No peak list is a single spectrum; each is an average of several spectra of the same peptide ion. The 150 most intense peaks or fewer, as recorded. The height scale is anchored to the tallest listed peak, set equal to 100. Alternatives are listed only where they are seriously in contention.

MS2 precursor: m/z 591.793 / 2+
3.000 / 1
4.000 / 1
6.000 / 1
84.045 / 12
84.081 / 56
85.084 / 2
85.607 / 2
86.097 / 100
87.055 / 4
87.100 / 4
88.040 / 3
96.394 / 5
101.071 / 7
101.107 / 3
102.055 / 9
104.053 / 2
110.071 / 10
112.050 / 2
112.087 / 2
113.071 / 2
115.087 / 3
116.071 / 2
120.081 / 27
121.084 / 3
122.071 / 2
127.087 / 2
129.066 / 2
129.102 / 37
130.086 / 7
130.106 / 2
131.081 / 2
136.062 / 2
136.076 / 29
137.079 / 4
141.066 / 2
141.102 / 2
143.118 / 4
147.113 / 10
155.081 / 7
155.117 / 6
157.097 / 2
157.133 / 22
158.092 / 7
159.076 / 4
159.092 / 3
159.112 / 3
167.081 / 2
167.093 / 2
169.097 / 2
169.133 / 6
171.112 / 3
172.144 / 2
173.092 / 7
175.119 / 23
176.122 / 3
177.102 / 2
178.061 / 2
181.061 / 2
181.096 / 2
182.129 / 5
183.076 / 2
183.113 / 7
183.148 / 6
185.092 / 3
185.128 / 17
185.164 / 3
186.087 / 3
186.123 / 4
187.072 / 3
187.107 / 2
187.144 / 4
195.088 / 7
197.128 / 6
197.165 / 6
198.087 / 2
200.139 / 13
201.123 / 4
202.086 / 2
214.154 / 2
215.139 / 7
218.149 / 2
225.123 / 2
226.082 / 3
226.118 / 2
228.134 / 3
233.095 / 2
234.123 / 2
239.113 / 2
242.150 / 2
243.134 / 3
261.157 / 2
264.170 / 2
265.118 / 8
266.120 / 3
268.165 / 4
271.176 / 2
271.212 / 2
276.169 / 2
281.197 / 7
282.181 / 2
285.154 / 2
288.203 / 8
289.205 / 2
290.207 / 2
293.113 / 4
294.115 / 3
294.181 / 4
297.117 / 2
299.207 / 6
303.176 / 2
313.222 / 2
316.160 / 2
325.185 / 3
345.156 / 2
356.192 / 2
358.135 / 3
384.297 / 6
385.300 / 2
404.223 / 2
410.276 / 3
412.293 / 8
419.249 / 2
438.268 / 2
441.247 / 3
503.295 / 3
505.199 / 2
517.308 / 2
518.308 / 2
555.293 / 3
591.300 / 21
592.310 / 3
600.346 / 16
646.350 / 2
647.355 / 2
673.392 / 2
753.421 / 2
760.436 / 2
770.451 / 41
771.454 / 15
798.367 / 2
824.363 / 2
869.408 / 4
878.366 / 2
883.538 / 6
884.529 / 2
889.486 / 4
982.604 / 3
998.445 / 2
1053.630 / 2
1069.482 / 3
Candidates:
- IAEANENFFK [very strong, 99%]
PTMs: none
Formula: C54H79N13O17
Calculated mass: 1181.5717 Da
Share of listed intensity explained: 40%
Backbone bonds with an ion: 8 of 9
Assigned peaks: 84.045 immonium E-H2O, 84.081 immonium K-NH3, 85.084 immonium K-NH3 isotope, 86.097 immonium L/I, 87.055 immonium N, 87.100 immonium L/I isotope, 101.107 immonium K, 102.055 immonium E, 120.081 immonium F, 121.084 immonium F isotope, 129.102 y1-H2O+, 130.086 y1-NH3+, 130.106 y1-H2O+ isotope, 147.113 y1+, 157.133 a2+, 185.128 b2+, 276.169 y2-H2O+, 294.181 y2+, 358.135 internal-NEN, 441.247 y3+, 505.199 internal-NENF, 555.293 y4+, 798.367 y6+, 869.408 y7+, 998.445 y8+, 1069.482 y9+

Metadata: The sample derives from Escherichia coli. The method of fragmentation was HCD.